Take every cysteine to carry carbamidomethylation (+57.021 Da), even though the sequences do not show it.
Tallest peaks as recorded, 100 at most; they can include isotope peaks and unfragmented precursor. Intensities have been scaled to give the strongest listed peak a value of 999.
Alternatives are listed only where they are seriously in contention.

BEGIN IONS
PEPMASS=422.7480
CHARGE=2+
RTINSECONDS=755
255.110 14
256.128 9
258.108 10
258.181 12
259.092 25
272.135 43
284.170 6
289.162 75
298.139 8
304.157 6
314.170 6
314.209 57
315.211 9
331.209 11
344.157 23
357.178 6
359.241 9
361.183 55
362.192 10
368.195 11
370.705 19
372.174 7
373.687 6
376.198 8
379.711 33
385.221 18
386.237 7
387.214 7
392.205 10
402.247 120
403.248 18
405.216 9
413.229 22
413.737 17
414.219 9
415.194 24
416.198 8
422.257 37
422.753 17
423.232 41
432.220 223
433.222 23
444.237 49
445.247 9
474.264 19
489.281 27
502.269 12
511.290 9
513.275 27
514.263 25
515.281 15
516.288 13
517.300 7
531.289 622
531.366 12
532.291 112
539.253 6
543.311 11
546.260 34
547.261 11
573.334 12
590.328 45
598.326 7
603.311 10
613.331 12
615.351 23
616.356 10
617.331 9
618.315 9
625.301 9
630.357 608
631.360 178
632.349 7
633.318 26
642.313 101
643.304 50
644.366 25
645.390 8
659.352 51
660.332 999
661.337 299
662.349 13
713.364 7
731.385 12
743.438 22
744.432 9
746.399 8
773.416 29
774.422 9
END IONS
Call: TLVVAGER
Match confidence: 99%
Elemental formula: C36H65N11O12
Matched intensity: 43%
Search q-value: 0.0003
Explained peaks: 531.289 = y5, 630.357 = y6, 432.220 = y4, 631.360 = y6 iso1, 532.291 = y5 iso1, 314.209 = b3, 361.183 = y3, 513.275 = y5-H2O, 514.263 = y5-NH3, 415.194 = y4-NH3, 433.222 = y4 iso1, 344.157 = y3-NH3, 743.438 = y7, 613.331 = y6-NH3, 258.108 = internal AGE, 315.211 = b3 iso1, 416.198 = y4-NH3 iso1, 357.178 = internal VAGE
Another precursor seems to contribute: AIEELNR, charge 2, m/z 422.73; its peaks: 289.162 = y2, 314.170 = b3, 402.247 = y3, 660.332 = y5, 773.416 = y6

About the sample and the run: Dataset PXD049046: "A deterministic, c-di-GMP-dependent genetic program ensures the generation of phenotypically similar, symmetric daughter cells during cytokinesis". Species of origin: Myxococcus xanthus. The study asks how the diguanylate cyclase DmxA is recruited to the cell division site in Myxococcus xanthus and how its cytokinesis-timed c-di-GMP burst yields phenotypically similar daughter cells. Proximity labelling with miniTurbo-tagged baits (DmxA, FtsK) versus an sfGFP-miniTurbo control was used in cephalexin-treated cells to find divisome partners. The sample: material: cells; treatment: biotin 100 µM and cephalexin 35 µg/ml; time: 4 h; medium: 1% CTT liquid medium; extract: streptavidin enrichment of biotinylated proteins, on-bead tryptic digest. Peptides were generated by digestion with trypsin. Instrument used: Orbitrap Exploris 480. Fragmentation used: HCD.